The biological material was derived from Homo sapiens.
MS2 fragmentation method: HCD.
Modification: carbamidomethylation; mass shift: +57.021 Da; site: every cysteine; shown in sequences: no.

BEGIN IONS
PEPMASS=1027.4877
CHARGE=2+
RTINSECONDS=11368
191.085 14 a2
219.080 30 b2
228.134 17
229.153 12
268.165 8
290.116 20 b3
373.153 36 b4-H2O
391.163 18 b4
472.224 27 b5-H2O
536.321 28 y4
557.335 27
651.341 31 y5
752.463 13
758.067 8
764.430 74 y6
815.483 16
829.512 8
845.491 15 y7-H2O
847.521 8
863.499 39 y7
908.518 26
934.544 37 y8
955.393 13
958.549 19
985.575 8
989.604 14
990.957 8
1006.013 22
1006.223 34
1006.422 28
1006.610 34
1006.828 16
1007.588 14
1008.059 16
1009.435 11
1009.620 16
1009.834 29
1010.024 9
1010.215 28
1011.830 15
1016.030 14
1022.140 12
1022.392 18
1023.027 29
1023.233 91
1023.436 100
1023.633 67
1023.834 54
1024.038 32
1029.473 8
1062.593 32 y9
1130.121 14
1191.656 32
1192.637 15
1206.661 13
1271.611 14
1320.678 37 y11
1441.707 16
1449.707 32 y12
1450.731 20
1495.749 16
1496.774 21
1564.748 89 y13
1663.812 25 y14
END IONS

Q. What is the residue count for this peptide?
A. 18 residues.

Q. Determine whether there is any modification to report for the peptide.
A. No, none.

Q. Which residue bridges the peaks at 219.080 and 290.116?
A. The gap is 71.036, which matches alanine (A), residue mass 71.037.

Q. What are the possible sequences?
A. SMATVDEEEQAVLDRLTF [high, 99%]